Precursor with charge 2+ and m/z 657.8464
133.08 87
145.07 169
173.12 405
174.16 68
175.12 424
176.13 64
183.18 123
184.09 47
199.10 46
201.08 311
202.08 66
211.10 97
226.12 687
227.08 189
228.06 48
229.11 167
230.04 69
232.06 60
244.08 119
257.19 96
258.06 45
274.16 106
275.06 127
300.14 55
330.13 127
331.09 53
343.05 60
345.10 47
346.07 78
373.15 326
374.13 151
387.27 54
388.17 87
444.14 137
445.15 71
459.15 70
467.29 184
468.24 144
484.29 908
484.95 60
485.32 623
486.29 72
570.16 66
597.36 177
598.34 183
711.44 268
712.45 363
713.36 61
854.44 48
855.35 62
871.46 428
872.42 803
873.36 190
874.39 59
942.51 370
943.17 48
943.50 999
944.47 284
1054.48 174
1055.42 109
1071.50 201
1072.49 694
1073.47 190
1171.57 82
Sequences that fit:
1) [Carbamyl]-TVEAC[Carbamidomethyl]NLPIVR - strong
Mods: carbamylation on the N-terminus and carbamidomethylation on C5 | Calculated monoisotopic mass: 1313.6762 Da | Precursor mass error: +1.6 ppm | Bond coverage: 10 of 10 | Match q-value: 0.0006 | Observed mass: 1313.678 Da | Order not fixed by the main ion series: none
Ion assignments:
175.12: y1
274.16: y2
387.27: y3
484.29: y4
597.36: y5
711.44: y6
871.46: y7
942.51: y8
1071.50: y9
145.07: b1
244.08: b2
373.15: b3
444.14: b4
257.19: y2-NH3
467.29: y4-NH3
854.44: y7-NH3
1054.48: y9-NH3
226.12: b2-H2O
345.10: a3
1055.42: y9-NH3 isotope

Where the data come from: The protein sample was treated with trypsin for digestion. Fragmentation by HCD. Fragment tolerance: 0.5 m/z.